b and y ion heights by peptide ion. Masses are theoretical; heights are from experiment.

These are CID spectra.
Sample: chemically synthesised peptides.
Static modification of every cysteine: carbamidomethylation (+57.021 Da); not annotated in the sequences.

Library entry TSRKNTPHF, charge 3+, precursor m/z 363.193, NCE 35
peak 461.746 / 100 = b8++
peak 166.086 / 31 = y1
peak 493.762 / 24 = y8++
peak 308.148 / 18 = y5++
peak 344.690 / 14 = b6++
peak 345.188 / 14 = b3
peak 400.198 / 9 = y3
peak 294.167 / 9 = b5++
peak 450.246 / 7 = y7++
peak 473.283 / 6 = b4
peak 303.145 / 5 = y2
peak 372.195 / 4 = y6++
peak 501.246 / 3 = y4
peak 615.289 / 2 = y5
peak 237.145 / 2 = b4++
peak 189.087 / 2 = b2
peak 393.217 / 1 = b7++
peak 587.326 / 1 = b5
peak 251.126 / 1 = y4++
peak 688.374 / 1 = b6
peak 200.603 / 1 = y3++
peak 173.098 / 1 = b3++
peak 743.383 / 1 = y6

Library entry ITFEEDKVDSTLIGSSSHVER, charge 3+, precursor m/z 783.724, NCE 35
peak 858.406 / 100 = y8
peak 774.893 / 72 = b14++
peak 1068.016 / 43 = y19++
peak 971.490 / 39 = y9
peak 746.383 / 29 = b13++
peak 801.385 / 22 = y7
peak 486.249 / 19 = y9++
peak 1378.674 / 18 = b12
peak 714.353 / 17 = y6
peak 807.926 / 15 = y15++
peak 735.320 / 14 = b6
peak 540.289 / 14 = y4
peak 636.831 / 13 = y12++
peak 627.321 / 13 = y5
peak 1265.590 / 13 = b11
peak 929.961 / 12 = y17++
peak 403.230 / 10 = y3
peak 743.878 / 10 = y14++
peak 1023.505 / 10 = b19++
peak 994.482 / 10 = y18++
peak 429.707 / 10 = y8++
peak 620.293 / 10 = b5
peak 1077.510 / 9 = b9
peak 962.483 / 8 = b8
peak 865.439 / 7 = y16++
peak 694.344 / 7 = y13++
peak 973.971 / 7 = b18++
peak 633.298 / 6 = b11++
peak 1084.575 / 6 = y10
peak 689.840 / 6 = b12++
peak 401.196 / 6 = y7++
peak 481.745 / 5 = b8++
peak 582.775 / 5 = b10++
peak 1164.542 / 5 = b10
peak 863.415 / 5 = b7
peak 818.409 / 5 = b15++
peak 905.441 / 5 = b17++
peak 593.315 / 4 = y11++
peak 304.162 / 4 = y2
peak 539.259 / 4 = b9++
peak 491.250 / 3 = b4
peak 1491.758 / 3 = b13
peak 432.211 / 3 = b7++
peak 1088.026 / 3 = b20++
peak 357.680 / 3 = y6++
peak 362.207 / 3 = b3
peak 1272.654 / 2 = y12
peak 1387.681 / 2 = y13
peak 314.164 / 2 = y5++
peak 1548.779 / 1 = b14
peak 1185.622 / 1 = y11
peak 1809.875 / 1 = b17

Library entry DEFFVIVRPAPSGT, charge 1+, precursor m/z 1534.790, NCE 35
peak 1419.763 / 100 = y13
peak 1290.720 / 40 = y12
peak 1006.536 / 12 = b8
peak 1415.732 / 7 = b13
peak 638.282 / 4 = b5
peak 1174.625 / 4 = b10
peak 1358.710 / 3 = b12
peak 1143.652 / 3 = y11
peak 996.584 / 3 = y10
peak 529.262 / 3 = y6
peak 751.366 / 2 = b6
peak 897.515 / 2 = y9
peak 539.214 / 2 = b4
peak 784.431 / 2 = y8
peak 850.435 / 1 = b7
peak 685.363 / 1 = y7
peak 1103.588 / 1 = b9
peak 1271.678 / 1 = b11
peak 432.209 / 1 = y5

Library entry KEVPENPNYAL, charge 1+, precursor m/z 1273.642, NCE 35
peak 917.436 / 100 = y8
peak 1142.548 / 78 = b10
peak 1071.510 / 53 = b9
peak 697.352 / 34 = b6
peak 1016.505 / 32 = y9
peak 577.298 / 19 = y5
peak 908.447 / 14 = b8
peak 691.341 / 12 = y6
peak 583.309 / 8 = b5
peak 1145.547 / 5 = y10
peak 794.404 / 4 = b7
peak 454.266 / 2 = b4
peak 820.384 / 1 = y7
peak 357.213 / 1 = b3
peak 480.245 / 1 = y4
peak 366.202 / 1 = y3

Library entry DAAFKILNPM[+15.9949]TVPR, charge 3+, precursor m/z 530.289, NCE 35
peak 358.692 / 100 = y6++
peak 415.713 / 60 = y7++
peak 701.897 / 38 = y12++
peak 873.483 / 33 = b8
peak 759.440 / 28 = b7
peak 666.379 / 25 = y11++
peak 472.255 / 8 = y8++
peak 472.288 / 8 = y4
peak 187.071 / 6 = b2
peak 592.845 / 6 = y10++
peak 258.108 / 5 = b3
peak 716.376 / 4 = y6
peak 405.177 / 4 = b4
peak 272.172 / 4 = y2
peak 559.289 / 3 = b10++
peak 371.240 / 3 = y3
peak 659.347 / 2 = b12++
peak 437.245 / 2 = b8++
peak 609.813 / 2 = b11++
peak 646.356 / 2 = b6
peak 485.771 / 1 = b9++
peak 830.419 / 1 = y7
peak 380.224 / 1 = b7++
peak 619.323 / 1 = y5
peak 175.119 / 1 = y1
peak 310.165 / 1 = y5++
peak 707.874 / 1 = b13++
peak 323.682 / 1 = b6++
peak 970.536 / 1 = b9
peak 267.140 / 1 = b5++
peak 236.648 / 1 = y4++
peak 533.272 / 1 = b5
peak 1056.587 / 1 = y9
peak 1218.619 / 1 = b11

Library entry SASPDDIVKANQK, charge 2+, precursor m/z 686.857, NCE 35
peak 607.822 / 100 = y11++
peak 564.306 / 88 = y10++
peak 588.346 / 22 = y5
peak 1127.605 / 18 = y10
peak 460.251 / 17 = y4
peak 915.526 / 14 = y8
peak 800.499 / 14 = y7
peak 458.188 / 10 = b5
peak 458.267 / 10 = y8++
peak 389.214 / 6 = y3
peak 785.368 / 6 = b8
peak 984.500 / 5 = b10
peak 643.341 / 5 = y12++
peak 1226.601 / 4 = b12
peak 1098.543 / 4 = b11
peak 1214.638 / 4 = y11
peak 573.215 / 4 = b6
peak 1030.553 / 3 = y9
peak 246.108 / 3 = b3
peak 515.780 / 3 = y9++
peak 913.463 / 2 = b9
peak 275.171 / 2 = y2
peak 613.804 / 1 = b12++
peak 400.753 / 1 = y7++
peak 343.161 / 1 = b4
peak 457.235 / 1 = b9++
peak 492.753 / 1 = b10++
peak 344.211 / 1 = y6++
peak 549.775 / 1 = b11++

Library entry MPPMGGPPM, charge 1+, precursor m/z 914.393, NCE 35
peak 686.300 / 100 = y7
peak 783.353 / 87 = y8
peak 344.164 / 73 = y3
peak 571.237 / 49 = b6
peak 668.289 / 41 = b7
peak 765.342 / 25 = b8
peak 514.215 / 18 = b5
peak 457.194 / 15 = b4
peak 326.153 / 10 = b3
peak 458.207 / 8 = y5
peak 589.247 / 4 = y6
peak 401.185 / 4 = y4

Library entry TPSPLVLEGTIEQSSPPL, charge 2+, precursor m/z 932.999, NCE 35
peak 1539.790 / 100 = b15
peak 326.207 / 64 = y3
peak 1108.625 / 17 = b11
peak 757.373 / 14 = y7
peak 1270.652 / 13 = y12
peak 1028.526 / 10 = y10
peak 1157.568 / 10 = y11
peak 837.472 / 10 = b8
peak 595.345 / 9 = b6
peak 708.429 / 9 = b7
peak 1452.758 / 8 = b14
peak 1237.667 / 7 = b12
peak 413.239 / 7 = y4
peak 1365.726 / 7 = b13
peak 870.457 / 6 = y8
peak 628.330 / 6 = y6
peak 995.541 / 4 = b10
peak 496.277 / 3 = b5
peak 1369.721 / 2 = y13
peak 500.271 / 2 = y5
peak 894.493 / 2 = b9
peak 971.504 / 1 = y9
peak 1579.858 / 1 = y15
peak 383.193 / 1 = b4
peak 1636.843 / 1 = b16
peak 1482.805 / 1 = y14

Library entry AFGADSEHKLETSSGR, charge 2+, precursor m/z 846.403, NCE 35
peak 749.379 / 100 = y7
peak 1014.533 / 89 = y9
peak 737.350 / 78 = y14++
peak 877.474 / 70 = y8
peak 507.252 / 56 = y5
peak 507.770 / 56 = y9++
peak 636.295 / 54 = y6
peak 943.427 / 53 = b9
peak 815.332 / 45 = b8
peak 615.807 / 42 = y11++
peak 1230.607 / 39 = y11
peak 1185.553 / 36 = b11
peak 810.884 / 27 = y15++
peak 1056.511 / 19 = b10
peak 673.321 / 18 = y12++
peak 1143.575 / 17 = y10
peak 1345.634 / 15 = y12
peak 708.839 / 12 = y13++
peak 406.204 / 11 = y4
peak 462.198 / 8 = b5
peak 319.172 / 7 = y3
peak 1473.693 / 7 = y14
peak 1286.601 / 6 = b12
peak 678.273 / 6 = b7
peak 276.134 / 5 = b3
peak 1517.687 / 5 = b15
peak 1373.633 / 3 = b13
peak 347.171 / 3 = b4
peak 759.347 / 2 = b15++
peak 1416.671 / 2 = y13
peak 572.291 / 2 = y10++
peak 439.241 / 2 = y8++
peak 687.320 / 2 = b13++
peak 1460.665 / 2 = b14
peak 549.230 / 2 = b6
peak 472.217 / 1 = b9++
peak 408.170 / 1 = b8++
peak 1620.761 / 1 = y15
peak 232.140 / 1 = y2

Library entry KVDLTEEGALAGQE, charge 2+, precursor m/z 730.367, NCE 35
peak 656.841 / 100 = b13++
peak 1127.594 / 76 = b11
peak 1056.557 / 62 = b10
peak 943.473 / 38 = b9
peak 1184.616 / 21 = b12
peak 815.415 / 21 = b7
peak 686.372 / 21 = b6
peak 517.262 / 20 = y5
peak 592.812 / 18 = b12++
peak 404.178 / 17 = y4
peak 645.320 / 16 = y7
peak 774.363 / 15 = y8
peak 333.140 / 15 = y3
peak 557.329 / 12 = b5
peak 1004.453 / 12 = y10
peak 903.405 / 11 = y9
peak 564.301 / 11 = b11++
peak 456.282 / 9 = b4
peak 276.119 / 7 = y2
peak 872.436 / 5 = b8
peak 1117.537 / 4 = y11
peak 1232.564 / 4 = y12
peak 588.299 / 4 = y6
peak 1331.633 / 4 = y13
peak 1312.674 / 3 = b13
peak 528.782 / 3 = b10++
peak 343.198 / 2 = b3
peak 472.240 / 1 = b9++
peak 228.171 / 1 = b2
peak 408.211 / 1 = b7++

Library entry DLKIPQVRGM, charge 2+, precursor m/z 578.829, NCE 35
peak 687.361 / 100 = y6
peak 470.297 / 41 = b4
peak 800.445 / 22 = y7
peak 521.315 / 22 = y9++
peak 464.773 / 15 = y8++
peak 357.213 / 8 = b3
peak 475.793 / 2 = b8++
peak 363.181 / 1 = y3
peak 344.184 / 1 = y6++
peak 928.540 / 1 = y8
peak 400.726 / 1 = y7++
peak 504.303 / 1 = b9++
peak 462.249 / 1 = y4
peak 590.308 / 1 = y5
peak 794.477 / 1 = b7
peak 229.118 / 1 = b2
peak 567.350 / 1 = b5
peak 695.409 / 1 = b6
peak 1007.600 / 1 = b9
peak 207.080 / 1 = y2
peak 950.578 / 1 = b8
peak 284.179 / 1 = b5++
peak 1041.624 / 1 = y9
peak 348.208 / 1 = b6++